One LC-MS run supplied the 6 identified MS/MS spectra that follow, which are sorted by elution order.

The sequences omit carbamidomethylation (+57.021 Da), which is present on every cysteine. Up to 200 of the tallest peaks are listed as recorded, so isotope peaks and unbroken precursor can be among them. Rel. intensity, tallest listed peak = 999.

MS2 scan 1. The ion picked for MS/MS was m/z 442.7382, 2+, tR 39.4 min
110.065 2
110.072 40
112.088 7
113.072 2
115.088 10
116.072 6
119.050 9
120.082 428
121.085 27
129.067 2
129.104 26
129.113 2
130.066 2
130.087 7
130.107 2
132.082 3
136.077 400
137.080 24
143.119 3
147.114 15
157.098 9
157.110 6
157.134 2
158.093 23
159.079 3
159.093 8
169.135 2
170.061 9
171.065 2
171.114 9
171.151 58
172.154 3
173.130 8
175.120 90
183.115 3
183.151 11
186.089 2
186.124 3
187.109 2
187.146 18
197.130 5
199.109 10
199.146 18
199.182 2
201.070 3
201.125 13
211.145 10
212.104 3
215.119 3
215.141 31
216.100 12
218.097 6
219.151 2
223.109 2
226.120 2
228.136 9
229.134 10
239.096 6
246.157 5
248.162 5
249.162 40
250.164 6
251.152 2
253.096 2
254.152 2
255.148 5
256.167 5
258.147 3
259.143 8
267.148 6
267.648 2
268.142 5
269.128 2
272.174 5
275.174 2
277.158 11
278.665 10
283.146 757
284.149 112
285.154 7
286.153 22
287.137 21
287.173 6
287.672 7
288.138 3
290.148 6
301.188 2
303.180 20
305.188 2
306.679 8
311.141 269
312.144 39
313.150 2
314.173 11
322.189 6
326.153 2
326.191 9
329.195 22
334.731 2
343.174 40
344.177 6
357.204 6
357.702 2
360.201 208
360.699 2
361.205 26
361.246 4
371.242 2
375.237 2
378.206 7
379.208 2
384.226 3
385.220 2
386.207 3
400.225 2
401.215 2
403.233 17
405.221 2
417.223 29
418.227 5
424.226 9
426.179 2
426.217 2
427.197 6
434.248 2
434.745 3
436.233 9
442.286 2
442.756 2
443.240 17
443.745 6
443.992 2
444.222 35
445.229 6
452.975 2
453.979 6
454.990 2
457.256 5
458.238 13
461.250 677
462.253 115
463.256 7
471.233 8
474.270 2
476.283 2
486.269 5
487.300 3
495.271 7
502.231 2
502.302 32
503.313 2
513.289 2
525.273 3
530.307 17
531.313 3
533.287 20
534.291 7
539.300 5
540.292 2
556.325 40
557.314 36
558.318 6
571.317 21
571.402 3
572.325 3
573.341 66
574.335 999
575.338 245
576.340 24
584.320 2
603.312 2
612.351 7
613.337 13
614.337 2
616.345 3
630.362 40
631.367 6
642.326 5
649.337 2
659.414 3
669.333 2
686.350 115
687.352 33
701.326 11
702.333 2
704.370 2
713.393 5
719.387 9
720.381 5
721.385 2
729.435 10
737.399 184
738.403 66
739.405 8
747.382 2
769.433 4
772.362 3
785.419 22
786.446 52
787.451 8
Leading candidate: FYITGGAR 0.99
Molecular formula: C41H61N11O11
Monoisotopic mass: 883.4552 Da
Mass error: +7.5 ppm
Backbone bonds with an ion: 7 of 7
Measured neutral mass: 883.462 Da
Identified fragments: 175.120 y1+ | 246.157 y2+ | 303.180 y3+ | 360.201 y4+ | 461.250 y5+ | 574.335 y6+ | 287.672 y6++ | 737.399 y7+ | 311.141 b2+ | 424.226 b3+ | 525.273 b4+ | 157.110 y1-H2O+ | 158.093 y1-NH3+ | 229.134 y2-NH3+ | 286.153 y3-NH3+ | 343.174 y4-NH3+ | 556.325 y6-H2O+ | 557.314 y6-NH3+ | 278.665 y6-H2O++ | 719.387 y7-H2O+ | 283.146 a2+ | 129.067 internal GA | 159.079 internal TG | 186.089 internal GGA | 187.146 internal IT-CO | 197.130 internal IT-H2O | 215.141 internal IT | 216.100 internal TGG | 249.162 internal YI-CO | 277.158 internal YI | 287.137 internal TGGA | 378.206 internal YIT | 112.088 immonium R-NH3 | 120.082 immonium F | 129.113 immonium R | 136.077 immonium Y | 121.085 immonium F isotope | 137.080 immonium Y isotope | 250.164 internal YI-CO isotope | 284.149 a2+ isotope | 285.154 a2+ 2nd isotope | 288.138 internal TGGA isotope | 312.144 b2+ isotope | 313.150 b2+ 2nd isotope | 344.177 y4-NH3+ isotope | 361.205 y4+ isotope | 379.208 internal YIT isotope | 462.253 y5+ isotope | 463.256 y5+ 2nd isotope | 558.318 y6-NH3+ isotope | 575.338 y6+ isotope | 576.340 y6+ 2nd isotope | 738.403 y7+ isotope | 739.405 y7+ 2nd isotope

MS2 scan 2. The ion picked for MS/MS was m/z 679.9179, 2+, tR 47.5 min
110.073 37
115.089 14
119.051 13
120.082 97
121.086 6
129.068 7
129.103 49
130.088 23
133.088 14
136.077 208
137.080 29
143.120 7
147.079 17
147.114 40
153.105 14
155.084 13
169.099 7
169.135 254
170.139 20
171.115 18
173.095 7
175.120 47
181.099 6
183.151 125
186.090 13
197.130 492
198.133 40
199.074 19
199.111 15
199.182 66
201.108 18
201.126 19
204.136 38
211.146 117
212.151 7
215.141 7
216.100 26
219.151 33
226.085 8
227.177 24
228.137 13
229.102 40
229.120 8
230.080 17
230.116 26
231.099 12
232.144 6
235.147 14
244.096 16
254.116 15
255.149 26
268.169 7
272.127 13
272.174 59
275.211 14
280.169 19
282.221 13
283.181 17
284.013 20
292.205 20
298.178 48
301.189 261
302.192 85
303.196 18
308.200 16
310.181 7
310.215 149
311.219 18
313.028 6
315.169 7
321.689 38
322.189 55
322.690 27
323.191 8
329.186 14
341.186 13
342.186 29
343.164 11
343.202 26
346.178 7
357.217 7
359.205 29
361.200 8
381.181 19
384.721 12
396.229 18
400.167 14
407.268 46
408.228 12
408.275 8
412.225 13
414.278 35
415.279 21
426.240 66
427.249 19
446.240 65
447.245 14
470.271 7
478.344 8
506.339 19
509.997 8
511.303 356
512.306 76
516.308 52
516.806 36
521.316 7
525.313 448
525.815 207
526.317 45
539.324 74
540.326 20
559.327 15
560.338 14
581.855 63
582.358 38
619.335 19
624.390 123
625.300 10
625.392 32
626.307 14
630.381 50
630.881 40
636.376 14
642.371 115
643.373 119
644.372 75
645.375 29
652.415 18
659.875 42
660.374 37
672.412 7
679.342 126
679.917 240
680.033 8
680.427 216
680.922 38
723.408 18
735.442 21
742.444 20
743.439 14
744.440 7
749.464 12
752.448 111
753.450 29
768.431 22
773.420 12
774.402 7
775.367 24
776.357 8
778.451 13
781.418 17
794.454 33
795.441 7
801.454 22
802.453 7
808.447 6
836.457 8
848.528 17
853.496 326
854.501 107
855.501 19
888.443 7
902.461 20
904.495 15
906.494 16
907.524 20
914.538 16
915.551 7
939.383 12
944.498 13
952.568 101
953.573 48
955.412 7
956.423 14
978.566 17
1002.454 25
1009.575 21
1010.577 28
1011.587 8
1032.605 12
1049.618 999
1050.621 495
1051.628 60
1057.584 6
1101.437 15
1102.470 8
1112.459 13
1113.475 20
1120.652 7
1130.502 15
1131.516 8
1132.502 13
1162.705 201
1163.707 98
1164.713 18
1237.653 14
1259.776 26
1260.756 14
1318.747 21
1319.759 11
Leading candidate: VPLPVTQLPAAPR 0.99
Molecular formula: C63H107N17O16
Monoisotopic mass: 1357.8082 Da
Mass error: +9.6 ppm
Backbone bonds with an ion: 10 of 12
Measured neutral mass: 1357.821 Da
Identified fragments: 175.120 y1+ | 272.174 y2+ | 511.303 y5+ | 624.390 y6+ | 752.448 y7+ | 853.496 y8+ | 427.249 y8++ | 952.568 y9+ | 1049.618 y10+ | 525.313 y10++ | 1162.705 y11+ | 581.855 y11++ | 630.381 y12++ | 197.130 b2+ | 310.215 b3+ | 407.268 b4+ | 506.339 b5+ | 735.442 b7+ | 848.528 b8+ | 255.149 y2-NH3+ | 516.308 y10-H2O++ | 292.205 b3-H2O+ | 169.135 a2+ | 282.221 a3+ | 478.344 a5+ | 679.917 precursor++ | 169.099 internal PA | 183.151 internal PL-CO | 201.126 internal VT | 211.146 internal PL | 230.116 internal TQ | 280.169 internal PVT-H2O | 298.178 internal PVT | 308.200 internal PLP | 329.186 internal VTQ | 343.202 internal TQL | 426.240 internal PVTQ | 539.324 internal PVTQL | 636.376 internal PLPVTQ | 170.139 a2+ isotope | 198.133 b2+ isotope | 212.151 internal PL isotope | 311.219 b3+ isotope | 408.275 b4+ isotope | 512.306 y5+ isotope | 516.806 y10-H2O++ isotope | 525.815 y10++ isotope | 526.317 y10++ 2nd isotope | 540.326 internal PVTQL isotope | 582.358 y11++ isotope | 625.392 y6+ isotope | 630.881 y12++ isotope | 753.450 y7+ isotope | 854.501 y8+ isotope | 855.501 y8+ 2nd isotope | 953.573 y9+ isotope | 1050.621 y10+ isotope | 1051.628 y10+ 2nd isotope | 1163.707 y11+ isotope | 1164.713 y11+ 2nd isotope

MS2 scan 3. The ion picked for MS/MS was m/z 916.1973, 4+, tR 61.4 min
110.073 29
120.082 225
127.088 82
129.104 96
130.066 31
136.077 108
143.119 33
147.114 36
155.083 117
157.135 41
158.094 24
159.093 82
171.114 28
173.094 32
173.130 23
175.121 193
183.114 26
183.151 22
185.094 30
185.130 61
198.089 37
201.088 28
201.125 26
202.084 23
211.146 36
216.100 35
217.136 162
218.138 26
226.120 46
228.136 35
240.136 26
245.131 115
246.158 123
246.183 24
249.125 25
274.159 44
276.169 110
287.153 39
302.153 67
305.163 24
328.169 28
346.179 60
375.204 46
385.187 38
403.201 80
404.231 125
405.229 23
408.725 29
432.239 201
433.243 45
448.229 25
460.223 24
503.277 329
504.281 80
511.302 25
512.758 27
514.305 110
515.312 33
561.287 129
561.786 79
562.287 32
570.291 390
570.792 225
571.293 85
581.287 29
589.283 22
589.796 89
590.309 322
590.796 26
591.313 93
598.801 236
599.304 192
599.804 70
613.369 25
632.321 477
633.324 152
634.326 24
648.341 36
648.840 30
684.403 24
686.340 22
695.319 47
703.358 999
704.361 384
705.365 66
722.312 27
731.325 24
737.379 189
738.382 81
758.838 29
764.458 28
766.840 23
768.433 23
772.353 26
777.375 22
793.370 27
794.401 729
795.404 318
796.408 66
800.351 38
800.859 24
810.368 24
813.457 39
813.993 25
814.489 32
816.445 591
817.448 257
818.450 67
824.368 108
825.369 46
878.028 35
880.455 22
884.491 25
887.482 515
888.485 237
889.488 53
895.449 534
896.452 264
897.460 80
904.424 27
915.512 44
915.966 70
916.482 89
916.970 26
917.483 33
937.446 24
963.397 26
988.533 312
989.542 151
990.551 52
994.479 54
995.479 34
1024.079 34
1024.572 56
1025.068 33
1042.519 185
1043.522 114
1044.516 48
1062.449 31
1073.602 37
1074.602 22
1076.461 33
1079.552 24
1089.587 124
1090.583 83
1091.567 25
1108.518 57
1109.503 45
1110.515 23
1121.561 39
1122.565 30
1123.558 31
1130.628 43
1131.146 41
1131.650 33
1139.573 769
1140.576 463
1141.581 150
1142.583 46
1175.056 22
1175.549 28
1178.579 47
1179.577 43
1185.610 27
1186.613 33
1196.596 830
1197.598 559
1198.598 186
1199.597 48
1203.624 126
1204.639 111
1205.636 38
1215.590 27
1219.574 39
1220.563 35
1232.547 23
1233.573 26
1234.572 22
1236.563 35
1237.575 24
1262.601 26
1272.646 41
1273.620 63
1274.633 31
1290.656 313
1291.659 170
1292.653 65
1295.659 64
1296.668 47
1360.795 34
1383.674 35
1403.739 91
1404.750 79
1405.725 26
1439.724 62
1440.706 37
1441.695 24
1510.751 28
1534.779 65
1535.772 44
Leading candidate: TFLWFTGDNGPWAQKCELAGSVGPFTGFWQTR 0.90
Molecular formula: C171H237N43O46S
Monoisotopic mass: 3660.7249 Da
Mass error: +9.6 ppm
Backbone bonds with an ion: 14 of 31
Measured neutral mass: 3660.760 Da
Identified fragments: 175.121 y1+ | 276.169 y2+ | 404.231 y3+ | 590.309 y4+ | 737.379 y5+ | 794.401 y6+ | 895.449 y7+ | 448.229 y7++ | 1042.519 y8+ | 1139.573 y9+ | 570.291 y9++ | 1196.596 y10+ | 598.801 y10++ | 1295.659 y11+ | 648.341 y11++ | 1439.724 y13+ | 1510.751 y14+ | 249.125 b2+ | 158.094 y1-NH3+ | 777.375 y6-NH3+ | 512.758 y8-H2O++ | 1121.561 y9-H2O+ | 561.287 y9-H2O++ | 1178.579 y10-H2O+ | 589.796 y10-H2O++ | 1175.056 b21-H2O++ | 127.088 internal GP-CO | 155.083 internal GP | 157.135 internal LA-CO | 185.130 internal LA | 198.089 internal AGS-H2O | 216.100 internal AGS | 217.136 internal PF-CO | 245.131 internal PF | 302.153 internal GPF | 328.169 internal PFT-H2O | 346.179 internal PFT | 403.201 internal GPFT | 120.082 immonium F | 159.093 immonium W | 218.138 internal PF-CO isotope | 561.786 y9-H2O++ isotope | 562.287 y9-H2O++ 2nd isotope | 570.792 y9++ isotope | 571.293 y9++ 2nd isotope | 591.313 y4+ isotope | 599.304 y10++ isotope | 599.804 y10++ 2nd isotope | 648.840 y11++ isotope | 738.382 y5+ isotope | 795.404 y6+ isotope | 796.408 y6+ 2nd isotope | 896.452 y7+ isotope | 897.460 y7+ 2nd isotope | 1043.522 y8+ isotope | 1122.565 y9-H2O+ isotope | 1140.576 y9+ isotope | 1141.581 y9+ 2nd isotope | 1142.583 y9+ 3rd isotope | 1175.549 b21-H2O++ isotope | 1179.577 y10-H2O+ isotope | 1197.598 y10+ isotope | 1198.598 y10+ 2nd isotope | 1199.597 y10+ 3rd isotope | 1296.668 y11+ isotope

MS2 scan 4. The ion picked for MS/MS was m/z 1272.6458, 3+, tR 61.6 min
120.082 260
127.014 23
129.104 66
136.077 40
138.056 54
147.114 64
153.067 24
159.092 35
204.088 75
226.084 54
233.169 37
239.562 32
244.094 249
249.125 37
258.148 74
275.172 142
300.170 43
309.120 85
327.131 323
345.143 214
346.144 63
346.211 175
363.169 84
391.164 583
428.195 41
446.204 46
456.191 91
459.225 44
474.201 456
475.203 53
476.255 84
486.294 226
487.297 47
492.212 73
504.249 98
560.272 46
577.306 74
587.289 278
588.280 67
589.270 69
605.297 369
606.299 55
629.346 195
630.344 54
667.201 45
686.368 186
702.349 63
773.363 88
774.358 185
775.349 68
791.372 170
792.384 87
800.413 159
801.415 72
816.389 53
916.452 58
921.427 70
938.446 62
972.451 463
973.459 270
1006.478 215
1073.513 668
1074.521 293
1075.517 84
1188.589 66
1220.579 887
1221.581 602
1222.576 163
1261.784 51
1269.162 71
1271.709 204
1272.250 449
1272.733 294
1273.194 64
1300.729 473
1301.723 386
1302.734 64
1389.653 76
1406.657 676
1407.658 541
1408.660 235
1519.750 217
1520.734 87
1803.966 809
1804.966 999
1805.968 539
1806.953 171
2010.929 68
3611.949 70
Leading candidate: (ac)-DSLVGQIKDKVDHTVKENTFLWFTGDNGPWAQK 0.85
Molecular formula: C173H259N45O53
Monoisotopic mass: 3814.8955 Da
Mass error: +5.3 ppm
Backbone bonds with an ion: 12 of 32
Measured neutral mass: 3814.916 Da
Identified fragments: 147.114 y1+ | 275.172 y2+ | 346.211 y3+ | 629.346 y5+ | 686.368 y6+ | 800.413 y7+ | 972.451 y9+ | 1073.513 y10+ | 1220.579 y11+ | 1406.657 y12+ | 1519.750 y13+ | 2010.929 y17+ | 129.104 y1-H2O+ | 258.148 y2-NH3+ | 327.131 internal ENT-H2O | 345.143 internal ENT | 363.169 internal NTF | 476.255 internal NTFL | 492.212 internal ENTF | 120.082 immonium F | 159.092 immonium W | 346.144 internal ENT isotope | 630.344 y5+ isotope | 801.415 y7+ isotope | 973.459 y9+ isotope | 1074.521 y10+ isotope | 1075.517 y10+ 2nd isotope | 1221.581 y11+ isotope | 1222.576 y11+ 2nd isotope | 1407.658 y12+ isotope | 1408.660 y12+ 2nd isotope

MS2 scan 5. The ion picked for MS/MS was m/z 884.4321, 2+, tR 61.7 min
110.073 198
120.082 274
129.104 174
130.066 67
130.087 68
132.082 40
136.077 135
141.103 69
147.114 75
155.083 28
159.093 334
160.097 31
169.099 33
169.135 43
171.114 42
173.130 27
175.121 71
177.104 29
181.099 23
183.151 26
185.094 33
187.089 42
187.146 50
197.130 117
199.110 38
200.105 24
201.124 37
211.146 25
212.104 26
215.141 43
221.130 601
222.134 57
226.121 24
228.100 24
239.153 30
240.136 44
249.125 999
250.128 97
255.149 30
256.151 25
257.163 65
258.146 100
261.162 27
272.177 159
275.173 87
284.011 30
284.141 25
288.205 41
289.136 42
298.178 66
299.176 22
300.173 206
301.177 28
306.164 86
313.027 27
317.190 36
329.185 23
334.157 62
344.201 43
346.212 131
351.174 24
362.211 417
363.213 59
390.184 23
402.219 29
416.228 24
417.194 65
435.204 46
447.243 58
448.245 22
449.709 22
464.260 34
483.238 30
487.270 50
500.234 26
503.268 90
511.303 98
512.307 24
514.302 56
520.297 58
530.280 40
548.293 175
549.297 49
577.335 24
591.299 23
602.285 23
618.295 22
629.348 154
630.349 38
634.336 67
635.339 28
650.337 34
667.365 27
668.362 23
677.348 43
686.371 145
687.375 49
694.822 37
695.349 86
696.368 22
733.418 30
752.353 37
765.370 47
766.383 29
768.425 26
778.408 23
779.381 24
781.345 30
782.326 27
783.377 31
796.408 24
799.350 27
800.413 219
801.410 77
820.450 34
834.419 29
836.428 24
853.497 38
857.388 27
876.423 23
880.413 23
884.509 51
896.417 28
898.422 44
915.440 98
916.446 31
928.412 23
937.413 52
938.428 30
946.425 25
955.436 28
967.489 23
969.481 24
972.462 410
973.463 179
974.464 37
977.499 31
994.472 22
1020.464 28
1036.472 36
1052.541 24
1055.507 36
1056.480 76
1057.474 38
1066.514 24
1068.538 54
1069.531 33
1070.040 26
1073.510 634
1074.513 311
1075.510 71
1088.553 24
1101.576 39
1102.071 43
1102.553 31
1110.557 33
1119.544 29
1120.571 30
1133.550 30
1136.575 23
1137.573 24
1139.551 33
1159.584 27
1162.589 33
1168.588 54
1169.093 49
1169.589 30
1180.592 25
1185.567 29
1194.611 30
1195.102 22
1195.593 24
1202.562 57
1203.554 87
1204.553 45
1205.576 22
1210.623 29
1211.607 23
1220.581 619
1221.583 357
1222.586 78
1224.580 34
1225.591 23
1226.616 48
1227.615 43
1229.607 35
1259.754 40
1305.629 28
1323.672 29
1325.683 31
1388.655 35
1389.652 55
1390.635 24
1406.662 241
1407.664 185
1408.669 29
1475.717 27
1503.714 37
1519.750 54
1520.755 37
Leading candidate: TFLWFTGDNGPWAQK 0.99
Molecular formula: C85H114N20O22
Monoisotopic mass: 1766.8417 Da
Mass error: +4.5 ppm
Backbone bonds with an ion: 12 of 14
Measured neutral mass: 1766.850 Da
Identified fragments: 147.114 y1+ | 275.173 y2+ | 346.212 y3+ | 629.348 y5+ | 686.371 y6+ | 800.413 y7+ | 915.440 y8+ | 972.462 y9+ | 1073.510 y10+ | 1220.581 y11+ | 1406.662 y12+ | 1519.750 y13+ | 249.125 b2+ | 362.211 b3+ | 548.293 b4+ | 796.408 b6+ | 129.104 y1-H2O+ | 130.087 y1-NH3+ | 257.163 y2-H2O+ | 258.146 y2-NH3+ | 329.185 y3-NH3+ | 898.422 y8-NH3+ | 449.709 y8-NH3++ | 955.436 y9-NH3+ | 1055.507 y10-H2O+ | 1056.480 y10-NH3+ | 1202.562 y11-H2O+ | 1203.554 y11-NH3+ | 602.285 y11-NH3++ | 1388.655 y12-H2O+ | 344.201 b3-H2O+ | 530.280 b4-H2O+ | 677.348 b5-H2O+ | 221.130 a2+ | 520.297 a4+ | 155.083 internal GP | 200.105 internal AQ | 261.162 internal FL | 272.177 internal LW-CO | 284.141 internal PW | 300.173 internal LW | 306.164 internal WF-CO | 334.157 internal WF | 417.194 internal WFT-H2O | 435.204 internal WFT | 447.243 internal FLW | 483.238 internal PWAQ | 120.082 immonium F | 159.093 immonium W | 160.097 immonium W isotope | 222.134 a2+ isotope | 250.128 b2+ isotope | 301.177 internal LW isotope | 363.213 b3+ isotope | 448.245 internal FLW isotope | 549.297 b4+ isotope | 630.349 y5+ isotope | 687.375 y6+ isotope | 801.410 y7+ isotope | 916.446 y8+ isotope | 973.463 y9+ isotope | 974.464 y9+ 2nd isotope | 1074.513 y10+ isotope | 1075.510 y10+ 2nd isotope | 1204.553 y11-NH3+ isotope | 1221.583 y11+ isotope | 1222.586 y11+ 2nd isotope | 1389.652 y12-H2O+ isotope | 1407.664 y12+ isotope | 1408.669 y12+ 2nd isotope | 1520.755 y13+ isotope

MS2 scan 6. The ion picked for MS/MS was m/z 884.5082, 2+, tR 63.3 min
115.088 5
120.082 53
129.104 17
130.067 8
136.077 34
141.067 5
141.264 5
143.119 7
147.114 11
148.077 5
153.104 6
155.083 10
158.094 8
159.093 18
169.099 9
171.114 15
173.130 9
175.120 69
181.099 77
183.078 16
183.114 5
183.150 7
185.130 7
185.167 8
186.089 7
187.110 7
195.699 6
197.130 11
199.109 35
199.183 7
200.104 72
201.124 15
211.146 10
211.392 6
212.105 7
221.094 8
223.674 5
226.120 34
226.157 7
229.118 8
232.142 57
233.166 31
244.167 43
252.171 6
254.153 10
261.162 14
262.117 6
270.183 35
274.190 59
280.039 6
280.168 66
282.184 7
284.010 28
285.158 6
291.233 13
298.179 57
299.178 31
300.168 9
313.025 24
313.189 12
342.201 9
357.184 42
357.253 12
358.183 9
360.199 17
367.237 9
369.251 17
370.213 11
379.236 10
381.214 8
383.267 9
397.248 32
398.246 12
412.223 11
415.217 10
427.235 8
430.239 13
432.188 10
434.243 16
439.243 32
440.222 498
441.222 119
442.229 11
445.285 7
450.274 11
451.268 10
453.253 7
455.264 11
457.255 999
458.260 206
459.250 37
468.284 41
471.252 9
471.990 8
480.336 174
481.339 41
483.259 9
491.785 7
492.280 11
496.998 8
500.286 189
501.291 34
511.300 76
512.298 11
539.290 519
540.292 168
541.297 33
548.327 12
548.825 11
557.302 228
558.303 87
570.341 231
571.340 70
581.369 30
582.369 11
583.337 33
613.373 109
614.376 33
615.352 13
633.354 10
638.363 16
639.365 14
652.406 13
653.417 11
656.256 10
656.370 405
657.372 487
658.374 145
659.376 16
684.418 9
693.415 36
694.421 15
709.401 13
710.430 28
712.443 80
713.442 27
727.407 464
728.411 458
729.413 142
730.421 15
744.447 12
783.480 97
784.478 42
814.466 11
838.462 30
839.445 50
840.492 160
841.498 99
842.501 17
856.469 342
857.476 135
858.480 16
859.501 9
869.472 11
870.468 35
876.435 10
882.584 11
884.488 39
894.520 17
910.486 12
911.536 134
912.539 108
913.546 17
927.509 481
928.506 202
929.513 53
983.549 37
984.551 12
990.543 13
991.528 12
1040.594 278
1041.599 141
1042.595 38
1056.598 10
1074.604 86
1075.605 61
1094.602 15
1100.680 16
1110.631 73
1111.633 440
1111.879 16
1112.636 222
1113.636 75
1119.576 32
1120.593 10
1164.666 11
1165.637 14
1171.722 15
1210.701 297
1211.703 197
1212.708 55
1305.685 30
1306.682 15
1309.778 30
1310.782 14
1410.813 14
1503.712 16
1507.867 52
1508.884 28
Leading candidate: IFPTVVALAQASLPQGR 0.90
Molecular formula: C81H134N22O22
Monoisotopic mass: 1767.0043 Da
Mass error: -1.4 ppm
Backbone bonds with an ion: 14 of 16
Measured neutral mass: 1767.002 Da
Identified fragments: 175.120 y1+ | 232.142 y2+ | 360.199 y3+ | 457.255 y4+ | 570.341 y5+ | 657.372 y6+ | 856.469 y8+ | 927.509 y9+ | 1040.594 y10+ | 1111.633 y11+ | 1210.701 y12+ | 1309.778 y13+ | 1410.813 y14+ | 1507.867 y15+ | 261.162 b2+ | 158.094 y1-NH3+ | 439.243 y4-H2O+ | 838.462 y8-H2O+ | 839.445 y8-NH3+ | 910.486 y9-NH3+ | 1094.602 y11-NH3+ | 710.430 b7-H2O+ | 233.166 a2+ | 143.119 internal VA-CO | 171.114 internal VA | 173.130 internal TV-CO | 181.099 internal PT-H2O | 183.114 internal TV-H2O | 183.150 internal LP-CO | 185.130 internal AL | 186.089 internal QG | 199.109 internal PT | 200.104 internal AQ | 201.124 internal TV | 211.146 internal LP | 226.120 internal PQ | 270.183 internal VVA | 280.168 internal PTV-H2O | 298.179 internal PTV | 313.189 internal LAQ | 383.267 internal VVAL | 397.248 internal PTVV | 468.284 internal PTVVA | 581.369 internal PTVVAL | 120.082 immonium F | 458.260 y4+ isotope | 571.340 y5+ isotope | 582.369 internal PTVVAL isotope | 658.374 y6+ isotope | 659.376 y6+ 2nd isotope | 857.476 y8+ isotope | 858.480 y8+ 2nd isotope | 928.506 y9+ isotope | 929.513 y9+ 2nd isotope | 1041.599 y10+ isotope | 1042.595 y10+ 2nd isotope | 1112.636 y11+ isotope | 1113.636 y11+ 2nd isotope | 1211.703 y12+ isotope | 1212.708 y12+ 2nd isotope | 1310.782 y13+ isotope

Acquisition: The origin of the sample is Homo sapiens. Method used for fragmentation: HCD.